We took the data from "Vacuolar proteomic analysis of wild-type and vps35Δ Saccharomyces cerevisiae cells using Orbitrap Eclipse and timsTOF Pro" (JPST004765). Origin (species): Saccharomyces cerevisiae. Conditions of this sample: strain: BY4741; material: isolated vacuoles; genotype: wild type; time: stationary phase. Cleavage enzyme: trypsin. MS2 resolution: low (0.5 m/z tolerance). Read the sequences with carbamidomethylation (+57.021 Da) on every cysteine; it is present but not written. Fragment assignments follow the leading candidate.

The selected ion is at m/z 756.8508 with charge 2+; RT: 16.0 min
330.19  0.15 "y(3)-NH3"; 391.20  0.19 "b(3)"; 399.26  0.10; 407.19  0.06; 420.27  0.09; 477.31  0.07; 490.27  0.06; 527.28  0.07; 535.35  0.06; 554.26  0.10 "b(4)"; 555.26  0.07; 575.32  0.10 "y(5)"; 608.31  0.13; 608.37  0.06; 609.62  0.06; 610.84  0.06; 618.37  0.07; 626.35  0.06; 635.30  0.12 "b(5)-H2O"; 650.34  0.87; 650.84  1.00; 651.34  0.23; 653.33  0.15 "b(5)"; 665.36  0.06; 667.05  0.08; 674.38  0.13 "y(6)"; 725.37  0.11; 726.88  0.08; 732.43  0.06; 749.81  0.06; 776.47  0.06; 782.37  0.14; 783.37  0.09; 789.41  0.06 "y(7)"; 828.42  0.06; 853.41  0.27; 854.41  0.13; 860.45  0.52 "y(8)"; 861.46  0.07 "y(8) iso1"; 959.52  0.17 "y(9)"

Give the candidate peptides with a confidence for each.
FENYVADVEVDGR (prob. 0.99)

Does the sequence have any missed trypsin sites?
Zero.

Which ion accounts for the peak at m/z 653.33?
Ion b(5) is the peak at m/z 653.33: the first 5 residues (FENYV), charge 1+.

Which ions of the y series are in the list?
y5, y6, y7, y8 and y9.

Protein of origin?
GTP-binding protein RHO1 (RHO1, P06780), residues 44 to 56.